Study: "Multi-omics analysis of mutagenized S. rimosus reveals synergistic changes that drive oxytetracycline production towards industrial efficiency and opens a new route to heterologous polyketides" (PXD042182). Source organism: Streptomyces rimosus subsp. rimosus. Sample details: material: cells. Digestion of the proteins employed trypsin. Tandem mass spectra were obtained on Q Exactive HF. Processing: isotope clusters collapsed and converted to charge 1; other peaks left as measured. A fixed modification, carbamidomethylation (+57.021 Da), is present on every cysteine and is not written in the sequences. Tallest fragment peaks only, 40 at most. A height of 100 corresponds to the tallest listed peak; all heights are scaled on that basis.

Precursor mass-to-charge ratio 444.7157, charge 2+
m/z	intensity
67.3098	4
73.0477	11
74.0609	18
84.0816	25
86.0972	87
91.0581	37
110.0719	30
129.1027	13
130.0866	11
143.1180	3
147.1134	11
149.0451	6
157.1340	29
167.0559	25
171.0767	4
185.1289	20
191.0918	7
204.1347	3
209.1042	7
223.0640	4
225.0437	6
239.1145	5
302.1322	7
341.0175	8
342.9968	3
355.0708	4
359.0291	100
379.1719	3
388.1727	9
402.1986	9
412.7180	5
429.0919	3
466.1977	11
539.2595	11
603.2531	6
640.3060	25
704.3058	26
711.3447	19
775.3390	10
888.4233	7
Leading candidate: LATHM[Oxidation]GDK
Assignment confidence: 99%
PTMs: oxidation on M5
Theoretical neutral mass: 887.4171 Da
Bond coverage: 5 of 7
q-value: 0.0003
From protein: UvrABC system protein A (uvrA2, A0ABY3Z1G7)
Protein positions: 697-704
Organism: Streptomyces rimosus
Precursor neutral mass: 887.417 Da
Residues the ladder does not order: M5-D7
Fragment annotation: 74.0609 immonium T | 84.0816 immonium K-NH3 | 86.0972 immonium L/I | 110.0719 immonium H | 129.1027 y1-H2O | 130.0866 y1-NH3 | 147.1134 y1 | 157.1340 a2 | 185.1289 b2 | 239.1145 internal TH | 302.1322 y5^2+ | 379.1719 y7-H2O^2+ | 388.1727 y7^2+ | 402.1986 y4-CH4SO | 412.7180 precursor-CH4SO^2+ | 466.1977 y4 | 539.2595 y5-CH4SO | 603.2531 y5 | 640.3060 y6-CH4SO | 704.3058 y6 | 711.3447 y7-CH4SO | 775.3390 y7 | 888.4233 precursor